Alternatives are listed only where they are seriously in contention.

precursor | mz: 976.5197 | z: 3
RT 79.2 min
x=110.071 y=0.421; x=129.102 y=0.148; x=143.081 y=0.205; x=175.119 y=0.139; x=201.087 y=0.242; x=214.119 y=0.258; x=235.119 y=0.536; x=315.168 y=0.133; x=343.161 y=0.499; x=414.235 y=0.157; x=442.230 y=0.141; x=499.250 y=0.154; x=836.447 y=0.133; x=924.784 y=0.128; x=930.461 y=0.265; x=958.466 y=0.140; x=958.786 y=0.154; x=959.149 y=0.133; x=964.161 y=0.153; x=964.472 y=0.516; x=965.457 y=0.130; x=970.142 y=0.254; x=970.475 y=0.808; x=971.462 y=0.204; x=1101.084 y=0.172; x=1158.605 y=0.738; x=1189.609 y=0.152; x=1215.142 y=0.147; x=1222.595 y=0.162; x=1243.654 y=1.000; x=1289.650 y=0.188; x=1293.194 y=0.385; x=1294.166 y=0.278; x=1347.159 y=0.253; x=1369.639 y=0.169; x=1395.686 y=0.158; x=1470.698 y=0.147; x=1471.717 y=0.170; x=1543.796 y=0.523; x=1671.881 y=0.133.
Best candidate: AAAEVGIN[+0.9840]SETIVKPASVSEEELLNSIR (0.90)
PTMs: deamidation on N8; Formula: C125H211N33O47; Calculated monoisotopic mass: 2926.5135 Da; Precursor mass error: +8.1 ppm; Matched intensity: 49%; Protein's organism: Mus musculus; Order taken from the database: S9-V13, P15-V18, S19-I27
Ions assigned: 1243.654 y23++ | 1158.605 y21++ | 1543.796 y14 | 343.161 b4 | 1293.194 y24++ | 214.119 b3 | 201.087 AE internal | 143.081 b2 | 1101.084 y20++ | 414.235 y7-NH3++ | 499.250 b6 | 1189.609 y10 | 1215.142 y22++ | 442.230 b5 | 175.119 y1 | 836.447 y15++ | 315.168 a4 | 1671.881 y15

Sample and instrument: The sample analysed here came from Mus musculus. Sample details: material: primary myoblasts; genotype: floxed control (Tnf flox); time: 2 days differentiation; extract: nuclear protein fraction. Proteolysis: trypsin. The measurements used Orbitrap Exploris 480 as the mass spectrometer and HCD for fragmentation.